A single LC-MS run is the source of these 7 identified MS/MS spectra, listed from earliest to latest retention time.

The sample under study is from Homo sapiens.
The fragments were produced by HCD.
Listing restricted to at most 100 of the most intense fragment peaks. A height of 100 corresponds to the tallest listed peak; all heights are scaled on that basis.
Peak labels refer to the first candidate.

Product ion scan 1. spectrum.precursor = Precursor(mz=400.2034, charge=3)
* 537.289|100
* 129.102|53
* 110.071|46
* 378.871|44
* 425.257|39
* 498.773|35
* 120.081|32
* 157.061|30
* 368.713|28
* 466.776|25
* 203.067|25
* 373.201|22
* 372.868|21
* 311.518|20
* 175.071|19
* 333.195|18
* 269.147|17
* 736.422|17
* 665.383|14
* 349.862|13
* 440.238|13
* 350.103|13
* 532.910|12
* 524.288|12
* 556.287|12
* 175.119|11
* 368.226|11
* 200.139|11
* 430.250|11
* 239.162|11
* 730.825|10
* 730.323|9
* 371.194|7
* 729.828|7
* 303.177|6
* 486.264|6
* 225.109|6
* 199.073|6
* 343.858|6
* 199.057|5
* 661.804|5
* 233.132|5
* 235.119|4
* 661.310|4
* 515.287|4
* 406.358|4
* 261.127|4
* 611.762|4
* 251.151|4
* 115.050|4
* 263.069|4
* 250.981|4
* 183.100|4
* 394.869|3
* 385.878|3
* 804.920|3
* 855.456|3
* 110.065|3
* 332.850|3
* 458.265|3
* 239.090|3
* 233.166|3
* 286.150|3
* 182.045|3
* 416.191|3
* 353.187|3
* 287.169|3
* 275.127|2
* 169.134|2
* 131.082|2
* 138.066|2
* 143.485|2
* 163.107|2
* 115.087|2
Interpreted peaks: immonium H (110.071) | a2 (175.071) | y1 (175.119) | int(AK) (200.139) | b2 (203.067) | int(M[Oxidation]L-CO) (233.132) | int(PH) (235.119) | int(M[Oxidation]L) (261.127) | int(DM[Oxidation]) (263.069) | y4^2+ (269.147) | y2-NH3 (286.150) | y2 (303.177) | y8^3+ (332.850) | y5^2+ (333.195) | b3 (350.103) | y6^2+ (368.713) | y9^3+ (371.194) | prec-CH4SO^3+ (378.871) | y7^2+ (425.257) | y3 (440.238) | y8-CH4SO^2+ (466.776) | y8^2+ (498.773) | y9-CH4SO^2+ (524.288) | y4 (537.289) | y9^2+ (556.287) | y5 (665.383) | y6 (736.422)
Best match: SDM[Oxidation]LAKPHQR [0.99]
Formula: C49H83N17O16S
Neutral mass: 1197.588 Da

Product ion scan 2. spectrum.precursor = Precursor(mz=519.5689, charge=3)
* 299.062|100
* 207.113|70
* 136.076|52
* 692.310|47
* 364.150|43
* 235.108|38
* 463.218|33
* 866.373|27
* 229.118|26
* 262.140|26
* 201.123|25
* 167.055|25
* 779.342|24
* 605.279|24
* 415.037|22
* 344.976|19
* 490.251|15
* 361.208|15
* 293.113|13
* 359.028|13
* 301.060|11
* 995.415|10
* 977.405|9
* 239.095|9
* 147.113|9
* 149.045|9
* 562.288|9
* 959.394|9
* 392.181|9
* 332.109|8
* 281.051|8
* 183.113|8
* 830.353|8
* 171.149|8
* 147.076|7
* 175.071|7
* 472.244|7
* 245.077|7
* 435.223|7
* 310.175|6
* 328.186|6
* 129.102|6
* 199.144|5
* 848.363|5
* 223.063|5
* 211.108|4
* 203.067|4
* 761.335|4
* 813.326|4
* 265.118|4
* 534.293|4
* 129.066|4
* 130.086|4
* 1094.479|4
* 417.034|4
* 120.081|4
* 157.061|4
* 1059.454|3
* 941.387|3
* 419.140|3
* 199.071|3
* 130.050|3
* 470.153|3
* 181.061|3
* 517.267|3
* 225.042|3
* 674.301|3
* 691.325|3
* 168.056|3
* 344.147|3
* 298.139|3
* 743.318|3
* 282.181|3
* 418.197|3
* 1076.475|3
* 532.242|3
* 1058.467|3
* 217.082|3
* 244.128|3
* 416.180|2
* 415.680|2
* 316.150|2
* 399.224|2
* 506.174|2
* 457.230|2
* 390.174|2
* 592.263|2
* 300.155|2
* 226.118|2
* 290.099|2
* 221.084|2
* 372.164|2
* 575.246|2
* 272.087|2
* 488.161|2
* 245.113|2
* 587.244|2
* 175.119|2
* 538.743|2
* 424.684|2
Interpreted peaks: y1-H2O (129.102) | y1-NH3 (130.086) | immonium Y (136.076) | int(SS-CO) (147.076) | y1 (147.113) | int(SS-H2O) (157.061) | int(VV-CO) (171.149) | int(SS) (175.071) | int(ES-H2O) (199.071) | int(VV) (199.144) | int(EV-CO) (201.123) | int(SD) (203.067) | a2 (207.113) | int(EV-H2O) (211.108) | int(ES) (217.082) | int(EV) (229.118) | b2 (235.108) | y2-H2O (244.128) | int(DE) (245.077) | y2-NH3 (245.113) | y2 (262.140) | int(YE-CO) (265.118) | int(SSD-H2O) (272.087) | int(SSD) (290.099) | int(YE) (293.113) | int(VES-H2O) (298.139) | int(EVV-H2O) (310.175) | int(VES) (316.150) | int(EVV) (328.186) | int(SDE) (332.109) | int(DEV) (344.147) | y3 (361.208) | b3 (364.150) | y7^2+ (390.174) | int(YEV) (392.181) | int(SSDE) (419.140) | y8-H2O^2+ (424.684) | a4 (435.223) | int(EVVE) (457.230) | b4 (463.218) | y4-H2O (472.244) | y4 (490.251) | a5 (534.293) | y10-H2O^2+ (538.743) | b5 (562.288) | y5 (605.279) | y6-H2O (674.301) | b6 (691.325) | y6 (692.310) | y7-H2O (761.335) | y7 (779.342) | y8-H2O (848.363) | y8 (866.373) | y9-H2O (977.405) | y9 (995.415) | y10-H2O (1076.475) | y10 (1094.479)
Best match: AYEVVESSSDEVDK [0.99]
Formula: C65H101N15O29
Neutral mass: 1555.685 Da

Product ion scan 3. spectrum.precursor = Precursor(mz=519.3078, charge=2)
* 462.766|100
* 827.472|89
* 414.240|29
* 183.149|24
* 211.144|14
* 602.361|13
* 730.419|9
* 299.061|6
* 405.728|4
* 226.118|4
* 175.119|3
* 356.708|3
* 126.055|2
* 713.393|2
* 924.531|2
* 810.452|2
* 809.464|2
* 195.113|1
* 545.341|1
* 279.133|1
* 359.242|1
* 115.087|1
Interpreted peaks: y1 (175.119) | a2 (183.149) | int(PP) (195.113) | b2 (211.144) | int(PQ) (226.118) | y7-H2O^2+ (356.708) | y3 (359.242) | y8-NH3^2+ (405.728) | y8^2+ (414.240) | y9^2+ (462.766) | y5 (545.341) | y6 (602.361) | y7-NH3 (713.393) | y7 (730.419) | y8-H2O (809.464) | y8-NH3 (810.452) | y8 (827.472) | y9 (924.531)
Best match: LPPQGSVLAR [0.99]
Formula: C46H80N14O13
Neutral mass: 1036.601 Da

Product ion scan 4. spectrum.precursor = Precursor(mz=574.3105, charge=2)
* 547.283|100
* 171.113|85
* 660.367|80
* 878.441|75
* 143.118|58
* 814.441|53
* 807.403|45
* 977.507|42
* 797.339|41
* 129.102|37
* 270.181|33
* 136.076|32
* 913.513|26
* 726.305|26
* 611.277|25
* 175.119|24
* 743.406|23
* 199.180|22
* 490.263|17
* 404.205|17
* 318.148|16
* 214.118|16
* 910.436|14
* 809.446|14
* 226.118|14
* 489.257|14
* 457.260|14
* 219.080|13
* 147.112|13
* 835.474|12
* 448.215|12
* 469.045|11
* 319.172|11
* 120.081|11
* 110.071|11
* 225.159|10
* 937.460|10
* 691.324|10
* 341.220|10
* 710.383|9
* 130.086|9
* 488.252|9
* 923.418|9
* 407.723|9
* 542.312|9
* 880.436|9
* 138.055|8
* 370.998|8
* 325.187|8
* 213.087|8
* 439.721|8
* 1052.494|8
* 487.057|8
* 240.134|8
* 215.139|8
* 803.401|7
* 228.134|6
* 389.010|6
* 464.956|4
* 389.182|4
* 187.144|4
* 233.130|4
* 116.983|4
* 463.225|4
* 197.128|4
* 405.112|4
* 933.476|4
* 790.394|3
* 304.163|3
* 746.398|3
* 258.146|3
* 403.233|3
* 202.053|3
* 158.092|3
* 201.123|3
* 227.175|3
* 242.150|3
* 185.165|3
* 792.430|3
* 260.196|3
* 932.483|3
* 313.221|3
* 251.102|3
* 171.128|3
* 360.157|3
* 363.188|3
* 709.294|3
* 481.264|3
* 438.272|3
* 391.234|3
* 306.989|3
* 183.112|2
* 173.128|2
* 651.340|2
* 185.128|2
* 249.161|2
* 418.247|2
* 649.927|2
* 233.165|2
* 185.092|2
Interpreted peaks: a2 (143.118) | y1-NH3 (158.092) | b2 (171.113) | y1 (175.119) | int(AM[Oxidation]) (219.080) | int(IGS-H2O) (240.134) | int(IGS) (258.146) | b3 (270.181) | y2 (304.163) | a4 (313.221) | int(VAM[Oxidation]) (318.148) | b4 (341.220) | int(AM[Oxidation]IG) (389.182) | y3 (403.233) | y7^2+ (404.205) | y8-CH4SO^2+ (407.723) | y8^2+ (439.721) | y9-CH4SO^2+ (457.260) | b5 (488.252) | y9^2+ (489.257) | y4 (490.263) | prec-CH4SO^2+ (542.312) | y5 (547.283) | y6 (660.367) | y7-CH4SO (743.406) | y7 (807.403) | y8-CH4SO (814.441) | y8 (878.441) | y9-CH4SO (913.513) | y9 (977.507)
Best match: AVVAM[Oxidation]IGSVER [0.99]
Formula: C48H86N14O16S
Neutral mass: 1146.606 Da

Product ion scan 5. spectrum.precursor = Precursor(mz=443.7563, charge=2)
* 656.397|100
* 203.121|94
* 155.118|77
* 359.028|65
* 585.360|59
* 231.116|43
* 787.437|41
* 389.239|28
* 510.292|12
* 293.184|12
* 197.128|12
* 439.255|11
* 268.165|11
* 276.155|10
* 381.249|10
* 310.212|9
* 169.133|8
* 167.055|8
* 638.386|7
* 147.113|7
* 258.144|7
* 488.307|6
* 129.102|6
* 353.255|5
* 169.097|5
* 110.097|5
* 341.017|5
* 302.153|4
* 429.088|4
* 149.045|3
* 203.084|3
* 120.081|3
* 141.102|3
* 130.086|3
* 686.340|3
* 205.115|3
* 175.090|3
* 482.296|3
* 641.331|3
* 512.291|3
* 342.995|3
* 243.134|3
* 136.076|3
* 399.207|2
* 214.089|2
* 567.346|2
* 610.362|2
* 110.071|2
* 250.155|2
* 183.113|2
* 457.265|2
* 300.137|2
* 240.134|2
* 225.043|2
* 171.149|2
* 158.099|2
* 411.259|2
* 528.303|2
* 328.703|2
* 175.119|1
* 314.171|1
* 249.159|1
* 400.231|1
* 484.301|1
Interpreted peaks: y1-H2O (129.102) | y1-NH3 (130.086) | int(AP-CO) (141.102) | y1 (147.113) | int(AP) (169.097) | int(PV-CO) (169.133) | int(MA-CO) (175.090) | int(PV) (197.128) | int(MA) (203.084) | a2 (203.121) | b2 (231.116) | int(LE) (243.134) | y2-H2O (258.144) | int(APV) (268.165) | y2 (276.155) | y5^2+ (293.184) | int(MAP) (300.137) | b3 (302.153) | int(PVL) (310.212) | y6^2+ (328.703) | int(APVL) (381.249) | y3 (389.239) | b4 (399.207) | int(PVLE) (439.255) | y4 (488.307) | y5-H2O (567.346) | y5 (585.360) | y6-H2O (638.386) | y6 (656.397) | y7 (787.437)
Best match: VMAPVLEK [0.99]
Formula: C40H71N9O11S
Neutral mass: 885.498 Da

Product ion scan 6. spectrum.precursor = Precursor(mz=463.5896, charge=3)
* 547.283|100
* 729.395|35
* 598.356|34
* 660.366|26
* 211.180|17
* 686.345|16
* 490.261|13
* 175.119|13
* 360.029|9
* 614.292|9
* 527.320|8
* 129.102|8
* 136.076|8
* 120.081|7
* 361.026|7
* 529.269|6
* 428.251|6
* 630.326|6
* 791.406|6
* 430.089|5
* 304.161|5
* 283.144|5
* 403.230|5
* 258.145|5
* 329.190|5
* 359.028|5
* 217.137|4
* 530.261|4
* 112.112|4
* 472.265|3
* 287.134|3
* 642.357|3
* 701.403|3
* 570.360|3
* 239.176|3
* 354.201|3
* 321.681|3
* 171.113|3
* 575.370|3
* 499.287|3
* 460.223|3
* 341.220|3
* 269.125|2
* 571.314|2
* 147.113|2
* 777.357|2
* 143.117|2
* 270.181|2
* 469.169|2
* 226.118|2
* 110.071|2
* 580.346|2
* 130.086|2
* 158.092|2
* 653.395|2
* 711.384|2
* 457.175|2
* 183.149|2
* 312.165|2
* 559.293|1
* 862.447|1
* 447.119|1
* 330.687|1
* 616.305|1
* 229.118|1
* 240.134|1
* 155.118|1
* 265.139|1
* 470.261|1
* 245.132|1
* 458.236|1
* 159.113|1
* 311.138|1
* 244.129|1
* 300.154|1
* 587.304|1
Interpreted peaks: int(AV-CO) (143.117) | y1-NH3 (158.092) | int(AV) (171.113) | y1 (175.119) | int(MI-CO) (217.137) | int(GSV-H2O) (226.118) | int(VE) (229.118) | b2-H2O (240.134) | int(GSV) (244.129) | int(MI) (245.132) | b2 (258.145) | y5-H2O^2+ (265.139) | int(AVV) (270.181) | y2-NH3 (287.134) | int(EAV) (300.154) | y2 (304.161) | y6-H2O^2+ (321.681) | y6^2+ (330.687) | int(AVVA) (341.220) | y10^3+ (354.201) | y3 (403.230) | b4 (428.251) | y4 (490.261) | b5 (527.320) | y5-H2O (529.269) | y5-NH3 (530.261) | y5 (547.283) | a6 (570.360) | b6-H2O (580.346) | b6 (598.356) | y6-H2O (642.357) | y6 (660.366) | a7 (701.403) | b7-H2O (711.384) | b7 (729.395) | y7 (791.406) | y8 (862.447)
Best match: KEAVVAMIGSVER [0.99]
Formula: C59H105N17O19S
Neutral mass: 1387.747 Da

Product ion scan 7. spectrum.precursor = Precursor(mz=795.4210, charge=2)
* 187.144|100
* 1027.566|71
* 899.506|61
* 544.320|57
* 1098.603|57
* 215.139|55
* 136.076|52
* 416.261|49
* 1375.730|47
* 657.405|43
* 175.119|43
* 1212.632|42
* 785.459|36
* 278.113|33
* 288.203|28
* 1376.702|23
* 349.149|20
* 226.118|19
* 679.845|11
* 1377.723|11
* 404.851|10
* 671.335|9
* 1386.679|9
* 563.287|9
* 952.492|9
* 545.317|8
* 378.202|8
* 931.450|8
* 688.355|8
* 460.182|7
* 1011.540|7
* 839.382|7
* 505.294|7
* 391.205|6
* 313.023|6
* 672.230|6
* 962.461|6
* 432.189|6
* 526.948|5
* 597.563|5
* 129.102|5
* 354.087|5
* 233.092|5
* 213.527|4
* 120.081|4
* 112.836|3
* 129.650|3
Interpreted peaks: immonium Y (136.076) | y1 (175.119) | a2 (187.144) | b2 (215.139) | int(YN) (278.113) | y2 (288.203) | int(YNA) (349.149) | b3 (378.202) | y3 (416.261) | y4 (544.320) | b5 (563.287) | y5 (657.405) | y11-NH3^2+ (679.845) | y11^2+ (688.355) | y6 (785.459) | y7 (899.506) | y8 (1027.566) | y9 (1098.603)
Best match: TIYNAQNQLQQLR [0.99]
Formula: C68H112N22O22
Neutral mass: 1588.827 Da